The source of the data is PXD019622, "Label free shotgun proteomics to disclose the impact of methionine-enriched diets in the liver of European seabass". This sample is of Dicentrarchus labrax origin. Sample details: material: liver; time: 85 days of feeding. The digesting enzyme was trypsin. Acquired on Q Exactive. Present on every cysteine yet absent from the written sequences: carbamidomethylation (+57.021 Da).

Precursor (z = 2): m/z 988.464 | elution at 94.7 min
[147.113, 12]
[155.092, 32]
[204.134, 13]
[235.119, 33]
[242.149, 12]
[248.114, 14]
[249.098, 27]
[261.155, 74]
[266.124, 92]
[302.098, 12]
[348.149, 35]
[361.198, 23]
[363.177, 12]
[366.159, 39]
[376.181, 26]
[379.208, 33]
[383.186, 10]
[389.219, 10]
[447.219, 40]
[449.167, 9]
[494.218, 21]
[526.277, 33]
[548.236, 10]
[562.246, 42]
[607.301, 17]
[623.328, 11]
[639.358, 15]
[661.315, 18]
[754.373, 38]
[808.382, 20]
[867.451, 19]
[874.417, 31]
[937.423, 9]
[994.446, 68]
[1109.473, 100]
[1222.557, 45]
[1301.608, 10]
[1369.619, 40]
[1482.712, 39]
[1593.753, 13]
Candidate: MPHQLFIN[+0.9840]GEFVDADGGK
Match probability: 99%
Mods: deamidation on N8
Theoretical neutral mass: 1974.9146 Da
Matched intensity: 88%
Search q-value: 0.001
From protein: formyltetrahydrofolate dehydrogenase (aldh1l1, A0A8C4HCS5)
Location: 459-476
Species: Dicentrarchus labrax
Measured neutral mass: 1974.913 Da
Peaks accounted for: 147.11 [y1], 204.13 [y2], 235.12 [int PH], 242.15 [int QL], 261.16 [y3], 266.12 [int HQ], 302.10 [int N[+0.9840]GE], 348.15 [b3-18], 363.18 [int PHQ], 366.16 [b3], 376.18 [y4], 379.21 [int HQL], 389.22 [int QLF], 447.22 [y5], 449.17 [int N[+0.9840]GEF], 494.22 [b4], 526.28 [int HQLF], 562.25 [y6], 607.30 [b5], 623.33 [int PHQLF], 661.32 [y7], 754.37 [b6], 808.38 [y8], 867.45 [b7], 874.42 [y16^2], 937.42 [y9], 994.45 [y10], 1109.47 [y11], 1222.56 [y12], 1369.62 [y13], 1482.71 [y14], 1593.75 [y15-17]